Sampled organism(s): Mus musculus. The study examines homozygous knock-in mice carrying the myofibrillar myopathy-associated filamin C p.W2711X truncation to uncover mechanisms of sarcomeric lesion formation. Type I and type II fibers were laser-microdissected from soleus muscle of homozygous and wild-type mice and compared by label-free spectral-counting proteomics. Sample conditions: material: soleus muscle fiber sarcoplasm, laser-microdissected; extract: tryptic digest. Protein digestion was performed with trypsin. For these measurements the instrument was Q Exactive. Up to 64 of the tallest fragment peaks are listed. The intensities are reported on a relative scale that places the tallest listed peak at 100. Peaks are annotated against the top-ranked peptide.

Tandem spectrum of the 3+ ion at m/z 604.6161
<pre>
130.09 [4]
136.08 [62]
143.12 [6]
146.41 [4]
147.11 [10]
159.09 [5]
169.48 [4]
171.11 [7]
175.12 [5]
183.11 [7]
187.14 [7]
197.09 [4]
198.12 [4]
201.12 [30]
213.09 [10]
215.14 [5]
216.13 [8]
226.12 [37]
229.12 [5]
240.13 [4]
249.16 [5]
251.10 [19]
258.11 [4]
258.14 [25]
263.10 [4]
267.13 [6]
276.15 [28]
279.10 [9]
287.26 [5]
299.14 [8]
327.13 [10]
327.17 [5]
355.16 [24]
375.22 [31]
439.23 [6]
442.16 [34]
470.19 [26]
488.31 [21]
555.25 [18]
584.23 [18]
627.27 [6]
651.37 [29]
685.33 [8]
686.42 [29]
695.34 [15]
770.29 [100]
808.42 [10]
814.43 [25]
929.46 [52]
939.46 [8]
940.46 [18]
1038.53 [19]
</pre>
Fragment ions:
m/z 147.11: y1+ +K
m/z 276.15: y2+ +E
m/z 375.22: y3+ +V
m/z 488.31: y4+ +I
m/z 651.37: y5+ +Y
m/z 814.43: y6+ +Y
m/z 929.46: y7+ +D
m/z 226.12: b2+ +PQ
m/z 355.16: b3+ +E
m/z 470.19: b4+ +D
m/z 584.23: b6+ +GG
m/z 770.29: b8+ +AD
m/z 130.09: y1-NH3+
m/z 258.14: y2-H2O+
m/z 198.12: a2+
m/z 327.17: a3+
m/z 201.12: int DI-CO
m/z 229.12: int DI
m/z 251.10: int DY-CO
m/z 258.11: int QE
m/z 279.10: int DY
m/z 299.14: int YY-CO
m/z 327.13: int YY
m/z 442.16: int DYY
m/z 555.25: int IDYY
m/z 136.08: imm. Y
Hits:
- PQEDGGADIDYYIVEK (0.99)
Formula: C80H118N18O30
Precursor mass error: +0.2 ppm
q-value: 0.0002
Protein match: Titin (Ttn, A2ASS6)